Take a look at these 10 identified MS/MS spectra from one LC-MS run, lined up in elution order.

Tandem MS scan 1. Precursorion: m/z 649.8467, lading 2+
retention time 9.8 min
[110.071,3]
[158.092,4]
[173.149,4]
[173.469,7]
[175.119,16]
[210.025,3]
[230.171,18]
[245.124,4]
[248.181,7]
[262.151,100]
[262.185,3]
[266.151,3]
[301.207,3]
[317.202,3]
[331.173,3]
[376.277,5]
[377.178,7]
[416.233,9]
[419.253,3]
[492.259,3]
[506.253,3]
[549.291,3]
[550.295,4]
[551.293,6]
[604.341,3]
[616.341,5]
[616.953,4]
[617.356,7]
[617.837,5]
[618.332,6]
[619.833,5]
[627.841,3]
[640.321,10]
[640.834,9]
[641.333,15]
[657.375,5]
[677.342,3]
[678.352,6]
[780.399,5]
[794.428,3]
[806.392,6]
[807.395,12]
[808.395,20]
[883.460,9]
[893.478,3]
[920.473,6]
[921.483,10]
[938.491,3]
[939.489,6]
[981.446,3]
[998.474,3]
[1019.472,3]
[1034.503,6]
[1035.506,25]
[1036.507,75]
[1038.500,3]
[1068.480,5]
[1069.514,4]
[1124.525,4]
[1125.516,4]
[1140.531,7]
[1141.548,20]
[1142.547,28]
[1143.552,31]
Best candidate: (tmt)-ADQLHGC(cam)LR (confidence 90%)
Fragment annotation: 110.071 [imm(H)], 158.092 [y1-NH3], 175.119 [y1], 230.171 [whole tag], 301.207 [b1], 416.233 [b2], 506.253 [b7^2+], 640.834 [p-H2O^2+], 641.333 [p-NH3^2+], 657.375 [b4], 794.428 [b5], 883.460 [y7], 981.446 [y8-NH3], 998.474 [y8]

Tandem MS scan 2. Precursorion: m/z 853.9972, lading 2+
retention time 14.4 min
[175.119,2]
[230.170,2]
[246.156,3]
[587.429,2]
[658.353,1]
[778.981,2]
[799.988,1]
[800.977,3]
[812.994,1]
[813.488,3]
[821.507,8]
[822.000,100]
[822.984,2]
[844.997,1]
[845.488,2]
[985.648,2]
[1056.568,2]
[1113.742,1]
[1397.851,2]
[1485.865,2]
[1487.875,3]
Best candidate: (tmt)-K(tmt)VAVEM(ox)VTEAR (confidence 90%)
Fragment annotation: 175.119 [y1], 230.170 [whole tag], 246.156 [y2], 587.429 [b1], 658.353 [y6-CH4SO], 822.000 [p-CH4SO^2+], 844.997 [p-H2O^2+], 845.488 [p-NH3^2+], 985.648 [b5], 1056.568 [y10-CH4SO]

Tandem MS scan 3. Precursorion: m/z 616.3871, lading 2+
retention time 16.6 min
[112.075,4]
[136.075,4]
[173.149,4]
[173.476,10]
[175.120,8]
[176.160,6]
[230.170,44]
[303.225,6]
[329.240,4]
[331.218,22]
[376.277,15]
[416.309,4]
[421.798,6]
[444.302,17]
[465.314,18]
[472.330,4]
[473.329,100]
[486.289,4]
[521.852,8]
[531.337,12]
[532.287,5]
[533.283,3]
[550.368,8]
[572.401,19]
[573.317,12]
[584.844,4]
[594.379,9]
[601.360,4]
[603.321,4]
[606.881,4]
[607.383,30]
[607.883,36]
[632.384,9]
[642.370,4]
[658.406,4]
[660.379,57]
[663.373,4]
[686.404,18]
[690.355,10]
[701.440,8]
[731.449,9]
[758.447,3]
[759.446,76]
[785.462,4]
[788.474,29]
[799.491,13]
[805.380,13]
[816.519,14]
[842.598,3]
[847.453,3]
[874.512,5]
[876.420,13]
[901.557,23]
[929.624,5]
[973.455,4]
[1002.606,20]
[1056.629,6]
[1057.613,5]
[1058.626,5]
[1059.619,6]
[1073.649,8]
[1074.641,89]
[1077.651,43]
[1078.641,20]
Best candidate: (tmt)-TLSEVPK(tmt) (confidence 99%)
Fragment annotation: 230.170 [whole tag], 303.225 [a1], 331.218 [b1], 376.277 [y1], 416.309 [a2], 444.302 [b2], 473.329 [y2], 531.337 [b3], 572.401 [y3], 607.383 [p-H2O^2+], 607.883 [p-H2O^2+ 13C], 632.384 [a4], 642.370 [b4-H2O], 660.379 [b4], 701.440 [y4], 731.449 [a5], 759.446 [b5], 788.474 [y5], 901.557 [y6]

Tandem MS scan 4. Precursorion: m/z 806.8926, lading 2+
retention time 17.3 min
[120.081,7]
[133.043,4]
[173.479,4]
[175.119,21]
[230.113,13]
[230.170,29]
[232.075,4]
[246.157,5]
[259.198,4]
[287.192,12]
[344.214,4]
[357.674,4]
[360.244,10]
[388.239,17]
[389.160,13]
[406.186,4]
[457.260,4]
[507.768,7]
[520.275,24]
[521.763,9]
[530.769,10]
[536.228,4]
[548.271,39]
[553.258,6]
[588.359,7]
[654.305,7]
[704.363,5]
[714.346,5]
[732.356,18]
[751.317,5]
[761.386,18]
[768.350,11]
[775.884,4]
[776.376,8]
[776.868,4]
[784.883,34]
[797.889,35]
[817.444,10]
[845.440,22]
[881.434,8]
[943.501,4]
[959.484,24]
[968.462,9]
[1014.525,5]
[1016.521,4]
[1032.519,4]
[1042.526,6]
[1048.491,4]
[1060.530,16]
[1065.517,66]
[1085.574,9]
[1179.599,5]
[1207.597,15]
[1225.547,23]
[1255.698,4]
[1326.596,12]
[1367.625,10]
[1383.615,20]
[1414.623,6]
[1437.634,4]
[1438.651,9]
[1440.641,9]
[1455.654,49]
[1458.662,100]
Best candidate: (tmt)-GTC(cam)PSLNTFC(cam)AR (confidence 99%)
Fragment annotation: 120.081 [imm(F)], 133.043 [imm(C(cam))], 175.119 [y1], 230.170 [whole tag], 232.075 [internal-C(cam)A], 246.157 [y2], 259.198 [a1], 287.192 [b1], 360.244 [a2], 388.239 [b2], 389.160 [y3-NH3], 406.186 [y3], 520.275 [a3], 536.228 [y4-NH3], 548.271 [b3], 553.258 [y4], 654.305 [y5], 704.363 [a5], 714.346 [b5-H2O], 732.356 [b5], 751.317 [y6-NH3], 768.350 [y6], 797.889 [p-H2O^2+], 817.444 [a6], 845.440 [b6], 881.434 [y7], 959.484 [b7], 968.462 [y8], 1042.526 [b8-H2O], 1048.491 [y9-NH3], 1060.530 [b8], 1065.517 [y9], 1179.599 [a9], 1207.597 [b9], 1225.547 [y10], 1326.596 [y11], 1367.625 [b10], 1438.651 [b11]

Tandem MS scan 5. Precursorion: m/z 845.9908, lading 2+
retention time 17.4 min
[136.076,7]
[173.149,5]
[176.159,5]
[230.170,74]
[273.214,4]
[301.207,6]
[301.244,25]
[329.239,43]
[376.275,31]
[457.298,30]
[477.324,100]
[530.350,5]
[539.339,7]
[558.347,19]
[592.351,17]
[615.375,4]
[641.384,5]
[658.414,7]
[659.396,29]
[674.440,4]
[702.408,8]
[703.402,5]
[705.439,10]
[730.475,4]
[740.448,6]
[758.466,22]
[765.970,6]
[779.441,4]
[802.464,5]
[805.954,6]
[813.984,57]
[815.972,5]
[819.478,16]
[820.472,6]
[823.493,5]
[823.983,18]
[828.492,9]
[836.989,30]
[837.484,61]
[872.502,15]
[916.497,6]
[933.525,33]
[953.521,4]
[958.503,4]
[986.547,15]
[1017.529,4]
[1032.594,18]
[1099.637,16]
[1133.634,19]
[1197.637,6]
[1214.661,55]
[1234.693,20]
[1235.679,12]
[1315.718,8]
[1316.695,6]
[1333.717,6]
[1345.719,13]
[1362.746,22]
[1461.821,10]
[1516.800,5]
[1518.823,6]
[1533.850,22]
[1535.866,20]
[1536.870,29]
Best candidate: (tmt)-VQTTVNNLDTK(tmt) (confidence 99%)
Fragment annotation: 230.170 [whole tag], 301.244 [a1], 329.239 [b1], 376.275 [y1], 457.298 [b2], 477.324 [y2], 530.350 [a3], 558.347 [b3], 592.351 [y3], 641.384 [b4-H2O], 659.396 [b4], 705.439 [y4], 740.448 [b5-H2O], 758.466 [b5], 802.464 [y5-NH3], 819.478 [y5], 836.989 [p-H2O^2+], 837.484 [p-NH3^2+], 872.502 [b6], 916.497 [y6-NH3], 933.525 [y6], 986.547 [b7], 1032.594 [y7], 1099.637 [b8], 1133.634 [y8], 1197.637 [b9-NH3], 1214.661 [b9], 1234.693 [y9], 1315.718 [b10], 1345.719 [y10-NH3], 1362.746 [y10]

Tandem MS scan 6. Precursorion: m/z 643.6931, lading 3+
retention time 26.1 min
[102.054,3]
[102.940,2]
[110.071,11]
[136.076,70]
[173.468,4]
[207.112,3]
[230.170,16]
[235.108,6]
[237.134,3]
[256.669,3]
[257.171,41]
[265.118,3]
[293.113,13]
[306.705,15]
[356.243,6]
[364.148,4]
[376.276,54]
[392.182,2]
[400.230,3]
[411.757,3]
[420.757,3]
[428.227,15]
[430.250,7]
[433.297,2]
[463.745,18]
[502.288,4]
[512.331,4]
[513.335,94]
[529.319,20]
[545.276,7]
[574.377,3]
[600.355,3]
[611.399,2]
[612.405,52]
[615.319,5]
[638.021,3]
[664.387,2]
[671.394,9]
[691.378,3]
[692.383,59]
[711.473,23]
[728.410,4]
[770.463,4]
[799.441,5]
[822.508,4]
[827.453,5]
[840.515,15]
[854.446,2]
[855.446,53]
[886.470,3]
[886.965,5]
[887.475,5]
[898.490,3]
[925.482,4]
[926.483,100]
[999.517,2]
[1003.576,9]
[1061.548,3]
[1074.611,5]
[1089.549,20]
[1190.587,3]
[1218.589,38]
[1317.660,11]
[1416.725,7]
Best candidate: (tmt)-AEVYYAYEVVHK(tmt) (confidence 90%)
Fragment annotation: 102.054 [imm(E)], 110.071 [imm(H)], 136.076 [imm(Y)], 207.112 [internal-YA-CO], 230.170 [whole tag], 235.108 [internal-YA], 237.134 [internal-VH], 257.171 [y2^2+], 265.118 [internal-YE-CO], 293.113 [internal-YE], 306.705 [y3^2+], 356.243 [y4^2+], 364.148 [internal-AYE], 376.276 [y1], 392.182 [internal-EVY], 411.757 [y5-H2O^2+], 420.757 [y5^2+], 430.250 [b2], 502.288 [y6^2+], 513.335 [y2], 529.319 [b3], 612.405 [y3], 664.387 [a4], 692.383 [b4], 711.473 [y4], 822.508 [y5-H2O], 827.453 [a5], 840.515 [y5], 855.446 [b5], 898.490 [a6], 926.483 [b6], 1003.576 [y6], 1061.548 [a7], 1074.611 [y7], 1089.549 [b7], 1190.587 [a8], 1218.589 [b8], 1317.660 [b9], 1416.725 [b10]

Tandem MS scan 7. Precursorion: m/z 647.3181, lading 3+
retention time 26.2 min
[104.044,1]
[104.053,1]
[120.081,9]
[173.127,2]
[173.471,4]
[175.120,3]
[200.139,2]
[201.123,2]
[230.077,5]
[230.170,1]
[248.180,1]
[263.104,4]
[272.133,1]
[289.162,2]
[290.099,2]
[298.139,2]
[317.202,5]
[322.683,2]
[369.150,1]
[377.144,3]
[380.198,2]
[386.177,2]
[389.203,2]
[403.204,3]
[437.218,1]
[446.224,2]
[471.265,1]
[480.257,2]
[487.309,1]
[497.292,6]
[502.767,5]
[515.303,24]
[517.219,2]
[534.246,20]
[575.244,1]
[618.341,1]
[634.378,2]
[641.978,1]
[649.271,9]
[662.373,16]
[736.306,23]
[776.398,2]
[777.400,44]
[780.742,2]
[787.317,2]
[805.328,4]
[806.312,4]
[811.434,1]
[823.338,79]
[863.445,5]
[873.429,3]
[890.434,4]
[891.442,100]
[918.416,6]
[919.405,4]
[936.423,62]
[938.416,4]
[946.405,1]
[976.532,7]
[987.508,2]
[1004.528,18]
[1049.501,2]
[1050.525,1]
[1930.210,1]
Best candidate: (tmt)-SPTFDNILSSDMNNR (confidence 99%)
Fragment annotation: 104.053 [imm(M)], 120.081 [imm(F)], 173.127 [internal-LS-CO], 175.120 [y1], 201.123 [internal-LS], 230.077 [internal-DN], 230.170 [whole tag], 263.104 [internal-FD], 272.133 [y2-NH3], 289.162 [y2], 290.099 [internal-SSD], 317.202 [b1], 377.144 [internal-FDN], 386.177 [y3-NH3], 403.204 [y3], 487.309 [a3], 497.292 [b3-H2O], 515.303 [b3], 517.219 [y4-NH3], 534.246 [y4], 575.244 [internal-PTFDN], 634.378 [a4], 649.271 [y5], 662.373 [b4], 736.306 [y6], 777.400 [b5], 805.328 [y7-H2O], 806.312 [y7-NH3], 823.338 [y7], 863.445 [a6], 873.429 [b6-H2O], 891.442 [b6], 918.416 [y8-H2O], 936.423 [y8], 976.532 [a7], 987.508 [b7-NH3], 1004.528 [b7], 1049.501 [y9]

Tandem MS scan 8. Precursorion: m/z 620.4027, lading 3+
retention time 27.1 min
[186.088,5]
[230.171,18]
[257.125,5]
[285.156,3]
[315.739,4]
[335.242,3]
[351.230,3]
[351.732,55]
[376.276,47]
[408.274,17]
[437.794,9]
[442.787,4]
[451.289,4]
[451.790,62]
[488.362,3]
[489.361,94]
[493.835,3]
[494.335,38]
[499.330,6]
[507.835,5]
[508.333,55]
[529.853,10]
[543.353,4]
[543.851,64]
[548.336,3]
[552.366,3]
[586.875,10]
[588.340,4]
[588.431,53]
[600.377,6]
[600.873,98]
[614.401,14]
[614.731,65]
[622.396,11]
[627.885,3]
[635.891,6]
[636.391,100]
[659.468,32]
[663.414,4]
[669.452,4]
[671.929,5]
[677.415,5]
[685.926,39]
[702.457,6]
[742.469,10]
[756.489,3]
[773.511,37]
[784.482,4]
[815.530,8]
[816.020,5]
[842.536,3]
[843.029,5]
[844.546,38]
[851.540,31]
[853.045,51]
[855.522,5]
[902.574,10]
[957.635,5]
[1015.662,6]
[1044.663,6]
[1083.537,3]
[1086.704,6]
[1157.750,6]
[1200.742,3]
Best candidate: (tmt)-K(tmt)DLSIANAVLK(tmt) (confidence 99%)
Fragment annotation: 186.088 [internal-AN], 230.171 [whole tag], 257.125 [internal-ANA], 285.156 [internal-NAV], 351.732 [b2^2+], 376.276 [y1], 408.274 [b3^2+], 442.787 [b4-H2O^2+], 451.790 [b4^2+], 489.361 [y2], 499.330 [b5-H2O^2+], 508.333 [b5^2+], 543.851 [b6^2+], 588.431 [y3], 600.873 [b7^2+], 614.401 [p-H2O^3+], 614.731 [p-NH3^3+], 627.885 [b8-NH3^2+], 636.391 [b8^2+], 659.468 [y4], 677.415 [b9-NH3^2+], 685.926 [b9^2+], 702.457 [b2], 742.469 [b10^2+], 756.489 [y5-NH3], 773.511 [y5], 844.546 [y6], 902.574 [b4], 957.635 [y7], 1015.662 [b5], 1044.663 [y8], 1086.704 [b6], 1157.750 [y9], 1200.742 [b7]

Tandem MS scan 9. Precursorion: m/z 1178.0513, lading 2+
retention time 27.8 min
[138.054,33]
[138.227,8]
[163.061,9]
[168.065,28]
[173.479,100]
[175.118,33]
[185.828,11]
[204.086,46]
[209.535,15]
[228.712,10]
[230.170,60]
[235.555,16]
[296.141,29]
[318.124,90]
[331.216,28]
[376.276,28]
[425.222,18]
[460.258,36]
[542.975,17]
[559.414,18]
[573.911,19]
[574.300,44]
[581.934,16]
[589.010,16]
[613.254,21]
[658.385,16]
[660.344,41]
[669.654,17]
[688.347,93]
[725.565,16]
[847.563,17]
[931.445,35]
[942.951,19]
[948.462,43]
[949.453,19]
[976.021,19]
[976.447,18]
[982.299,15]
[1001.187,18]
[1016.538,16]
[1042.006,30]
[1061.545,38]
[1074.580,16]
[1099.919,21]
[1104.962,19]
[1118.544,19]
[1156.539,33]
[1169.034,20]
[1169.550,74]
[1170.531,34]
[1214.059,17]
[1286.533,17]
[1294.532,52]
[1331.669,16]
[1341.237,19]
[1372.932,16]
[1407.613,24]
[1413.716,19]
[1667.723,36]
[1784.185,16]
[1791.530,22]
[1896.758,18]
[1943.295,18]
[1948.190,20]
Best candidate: (tmt)-TENNPYLGFC(cam)YTSFQER (confidence 90%)
Fragment annotation: 175.118 [y1], 230.170 [whole tag], 331.216 [b1], 460.258 [b2], 574.300 [b3], 660.344 [a4], 688.347 [b4], 931.445 [b6-NH3], 948.462 [b6], 1061.545 [b7], 1118.544 [b8], 1169.034 [p-H2O^2+], 1169.550 [p-NH3^2+], 1294.532 [y10], 1407.613 [y11], 1667.723 [y13]

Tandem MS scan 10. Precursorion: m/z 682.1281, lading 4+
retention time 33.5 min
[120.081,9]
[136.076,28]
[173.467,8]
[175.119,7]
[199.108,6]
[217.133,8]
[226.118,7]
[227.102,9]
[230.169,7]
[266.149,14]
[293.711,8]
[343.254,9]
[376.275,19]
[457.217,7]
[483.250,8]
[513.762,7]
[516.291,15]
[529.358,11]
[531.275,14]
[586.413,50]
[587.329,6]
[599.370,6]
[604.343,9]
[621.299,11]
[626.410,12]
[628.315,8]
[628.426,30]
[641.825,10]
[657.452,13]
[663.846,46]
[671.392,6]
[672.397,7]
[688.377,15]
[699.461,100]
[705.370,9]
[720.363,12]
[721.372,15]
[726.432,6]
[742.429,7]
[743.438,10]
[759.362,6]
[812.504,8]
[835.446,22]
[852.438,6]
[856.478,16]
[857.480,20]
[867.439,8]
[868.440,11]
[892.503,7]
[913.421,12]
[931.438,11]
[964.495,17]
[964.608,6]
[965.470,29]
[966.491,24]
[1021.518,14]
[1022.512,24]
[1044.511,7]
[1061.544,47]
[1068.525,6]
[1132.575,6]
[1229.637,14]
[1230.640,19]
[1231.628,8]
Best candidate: (tmt)-GEPDMATLATQLDASPQLAPIK(tmt) (confidence 90%)
Fragment annotation: 230.169 [whole tag], 293.711 [y3^2+], 376.275 [y1], 586.413 [y3], 628.315 [b4], 657.452 [y4], 759.362 [b5], 913.421 [b7-H2O], 931.438 [b7], 1044.511 [b8]

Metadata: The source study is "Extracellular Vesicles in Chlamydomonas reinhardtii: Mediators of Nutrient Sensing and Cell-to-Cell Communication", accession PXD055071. Source organism: Chlamydomonas reinhardtii. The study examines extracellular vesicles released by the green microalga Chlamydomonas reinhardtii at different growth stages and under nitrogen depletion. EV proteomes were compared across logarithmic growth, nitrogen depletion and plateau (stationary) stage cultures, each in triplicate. Conditions of this sample: material: extracellular vesicles from culture medium. Protein cleavage by trypsin. The spectra come from Orbitrap Fusion, and fragmentation was by HCD.